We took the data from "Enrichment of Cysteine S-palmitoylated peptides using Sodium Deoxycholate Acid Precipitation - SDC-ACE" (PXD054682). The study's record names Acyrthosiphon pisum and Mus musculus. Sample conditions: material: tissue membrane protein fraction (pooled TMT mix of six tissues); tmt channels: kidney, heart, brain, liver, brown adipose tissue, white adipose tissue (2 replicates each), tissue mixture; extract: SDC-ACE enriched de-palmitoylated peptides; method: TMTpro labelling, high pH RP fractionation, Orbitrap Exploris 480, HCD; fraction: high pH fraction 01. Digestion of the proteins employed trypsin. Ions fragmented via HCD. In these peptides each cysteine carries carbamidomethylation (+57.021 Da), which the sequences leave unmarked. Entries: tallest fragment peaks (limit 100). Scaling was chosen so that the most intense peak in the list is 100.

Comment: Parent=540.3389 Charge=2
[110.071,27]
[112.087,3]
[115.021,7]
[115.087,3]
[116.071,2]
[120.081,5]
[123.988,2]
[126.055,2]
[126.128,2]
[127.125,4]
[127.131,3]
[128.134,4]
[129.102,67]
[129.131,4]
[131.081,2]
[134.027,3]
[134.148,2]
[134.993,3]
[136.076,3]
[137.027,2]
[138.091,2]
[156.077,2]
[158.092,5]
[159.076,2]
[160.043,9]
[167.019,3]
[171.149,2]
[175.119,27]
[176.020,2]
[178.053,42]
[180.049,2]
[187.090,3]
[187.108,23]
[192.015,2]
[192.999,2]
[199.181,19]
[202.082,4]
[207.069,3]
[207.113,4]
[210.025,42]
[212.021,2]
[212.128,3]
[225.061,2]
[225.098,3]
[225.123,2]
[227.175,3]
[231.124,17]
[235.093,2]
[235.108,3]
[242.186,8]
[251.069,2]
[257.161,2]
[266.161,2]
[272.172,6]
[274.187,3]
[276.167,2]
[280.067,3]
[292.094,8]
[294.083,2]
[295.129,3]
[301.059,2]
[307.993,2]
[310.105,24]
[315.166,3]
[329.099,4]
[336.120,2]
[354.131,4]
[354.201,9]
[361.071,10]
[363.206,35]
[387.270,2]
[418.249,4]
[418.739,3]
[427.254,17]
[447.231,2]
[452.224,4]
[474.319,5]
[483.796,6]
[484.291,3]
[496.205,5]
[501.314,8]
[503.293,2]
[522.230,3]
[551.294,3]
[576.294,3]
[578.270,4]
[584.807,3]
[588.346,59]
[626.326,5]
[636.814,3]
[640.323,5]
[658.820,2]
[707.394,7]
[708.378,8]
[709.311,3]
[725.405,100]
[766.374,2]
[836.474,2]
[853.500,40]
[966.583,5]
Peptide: LLKHSNIVR, 99%
Modifications: none
Calculated monoisotopic mass: 1078.6611 Da
Mass error: +2.0 ppm
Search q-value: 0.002
Protein match: Calcium/calmodulin-dependent protein kinase type II subunit beta (Camk2b, P28652)
Organism: Mus musculus
Precursor neutral mass: 1078.663 Da
Peak identities:
y(6)	725.405
y(5)	588.346
y(7)	853.500
y(6)^2	363.206
immonium H	110.071
y(1)	175.119
a(2)	199.181
y(7)^2	427.254
y(6)-H2O^2	354.201
y(4)	501.314
LK internal	242.186
y(6)-NH3	708.378
y(6)-H2O	707.394
y(8)^2	483.796
y(8)	966.583
y(1)-NH3	158.092
b(4)-H2O	474.319
y(7)-H2O^2	418.249
HSNI internal	452.224
SN internal	202.082
HS internal	225.098
b(2)	227.175
y(7)-NH3^2	418.739
SNI internal	315.166
y(4)-NH3	484.291
y(2)	274.187
immonium R-NH3	112.087
y(7)-NH3	836.474
KH internal	266.161
y(2)-NH3	257.161
y(3)	387.270